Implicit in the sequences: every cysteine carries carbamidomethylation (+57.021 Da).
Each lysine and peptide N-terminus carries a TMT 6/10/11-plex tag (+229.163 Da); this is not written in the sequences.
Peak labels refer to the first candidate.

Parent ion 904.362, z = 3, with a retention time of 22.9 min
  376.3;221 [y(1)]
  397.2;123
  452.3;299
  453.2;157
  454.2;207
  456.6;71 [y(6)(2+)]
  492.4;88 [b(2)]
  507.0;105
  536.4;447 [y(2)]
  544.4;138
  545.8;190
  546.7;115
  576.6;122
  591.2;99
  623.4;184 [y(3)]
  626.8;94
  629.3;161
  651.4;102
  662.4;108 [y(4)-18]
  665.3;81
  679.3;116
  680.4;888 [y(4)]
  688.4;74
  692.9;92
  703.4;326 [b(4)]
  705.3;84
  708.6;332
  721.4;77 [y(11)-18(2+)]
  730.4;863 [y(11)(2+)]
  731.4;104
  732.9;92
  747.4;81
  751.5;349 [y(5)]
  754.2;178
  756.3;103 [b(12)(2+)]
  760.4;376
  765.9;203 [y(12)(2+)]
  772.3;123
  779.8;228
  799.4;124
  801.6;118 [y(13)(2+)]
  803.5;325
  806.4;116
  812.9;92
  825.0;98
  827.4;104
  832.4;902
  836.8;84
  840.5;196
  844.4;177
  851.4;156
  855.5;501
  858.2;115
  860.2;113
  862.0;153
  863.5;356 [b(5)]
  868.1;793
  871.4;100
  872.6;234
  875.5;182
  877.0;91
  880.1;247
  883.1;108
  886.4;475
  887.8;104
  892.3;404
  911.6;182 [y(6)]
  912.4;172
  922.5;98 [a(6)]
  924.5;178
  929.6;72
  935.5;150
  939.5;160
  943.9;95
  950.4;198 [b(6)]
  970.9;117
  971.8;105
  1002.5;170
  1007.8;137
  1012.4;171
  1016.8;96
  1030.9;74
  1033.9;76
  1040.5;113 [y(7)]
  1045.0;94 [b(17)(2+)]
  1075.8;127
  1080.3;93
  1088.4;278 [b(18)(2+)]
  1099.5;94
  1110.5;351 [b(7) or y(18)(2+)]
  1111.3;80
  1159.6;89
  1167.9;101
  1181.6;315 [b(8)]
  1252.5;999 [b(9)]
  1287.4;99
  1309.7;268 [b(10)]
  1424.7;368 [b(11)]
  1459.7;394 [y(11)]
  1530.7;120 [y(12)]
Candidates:
#1 M(ox)DPNCSCAAGDSCT(fo)CAGSCK (0.45)
#2 M(ox)DPNCSCAAGDS(fo)CTCAGSCK (0.20)
#3 M(ox)DPNCSCAAGDSCTCAGS(fo)CK (0.20)
The doubt is over which residue is modified.
Species: Homo sapiens
Observed mass: 2710.064 Da

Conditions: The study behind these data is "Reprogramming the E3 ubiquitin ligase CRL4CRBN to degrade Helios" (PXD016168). The material is from Homo sapiens. Sample conditions: run type: fraction series; strain: Jurkat; material: cells; health: T-cell acute lymphoblastic leukemia cell line; time: 4 hours; tmt channels: vehicle (DMSO) x3, ALV1 1 µM, ALV2 1 µM; fraction: 13. The proteins had been digested by trypsin. Tandem mass spectra were obtained on Orbitrap Fusion Lumos by means of CID fragmentation. Low-resolution MS/MS; allow 0.5 m/z on fragment masses.